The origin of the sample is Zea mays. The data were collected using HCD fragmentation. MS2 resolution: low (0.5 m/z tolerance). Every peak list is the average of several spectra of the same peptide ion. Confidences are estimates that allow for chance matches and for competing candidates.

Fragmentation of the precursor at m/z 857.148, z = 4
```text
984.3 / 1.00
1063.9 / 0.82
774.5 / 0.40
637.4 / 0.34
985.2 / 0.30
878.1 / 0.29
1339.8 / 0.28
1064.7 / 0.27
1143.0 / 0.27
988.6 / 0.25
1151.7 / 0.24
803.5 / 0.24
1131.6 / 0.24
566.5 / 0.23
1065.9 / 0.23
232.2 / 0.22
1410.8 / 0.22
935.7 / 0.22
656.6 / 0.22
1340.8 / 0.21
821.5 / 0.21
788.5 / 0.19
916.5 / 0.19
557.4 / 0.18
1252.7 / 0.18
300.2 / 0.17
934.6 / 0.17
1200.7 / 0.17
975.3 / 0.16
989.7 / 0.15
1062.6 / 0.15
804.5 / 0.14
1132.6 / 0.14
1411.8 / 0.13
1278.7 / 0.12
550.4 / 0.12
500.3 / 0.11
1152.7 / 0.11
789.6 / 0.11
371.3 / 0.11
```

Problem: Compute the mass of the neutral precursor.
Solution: Result 3424.563 Da; calc: (m/z − 1.00728) × 4.

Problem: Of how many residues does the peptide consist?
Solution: Length: 30 residues.

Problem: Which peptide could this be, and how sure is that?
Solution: NFHTYGTLQSFYPDSAGEASTYTLHSIFDR (prob. 99%)

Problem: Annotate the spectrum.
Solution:
371.3 a(3)
500.3 b(4)
550.4 y(4)
637.4 y(5)
656.6 y(18)^3+
774.5 y(6)
803.5 b(7)-18
821.5 b(7)
878.1 y(16)^2+
916.5 b(8)-18
934.6 b(8)
935.7 y(17)^2+
975.3 y(18)-18^2+
984.3 y(18)^2+
988.6 y(8)
989.7 y(8) M+1
1062.6 b(9)
1131.6 b(10)-18
1151.7 y(9)
1152.7 y(9) M+1
1252.7 y(10)
1278.7 b(11)-18
1339.8 y(11)
1340.8 y(11) M+1
1410.8 y(12)
1411.8 y(12) M+1

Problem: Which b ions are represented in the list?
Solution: b4, b7, b8 and b9.

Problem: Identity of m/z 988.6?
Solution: m/z 988.6 is y(8): the last 8 residues (TLHSIFDR), charge 1+.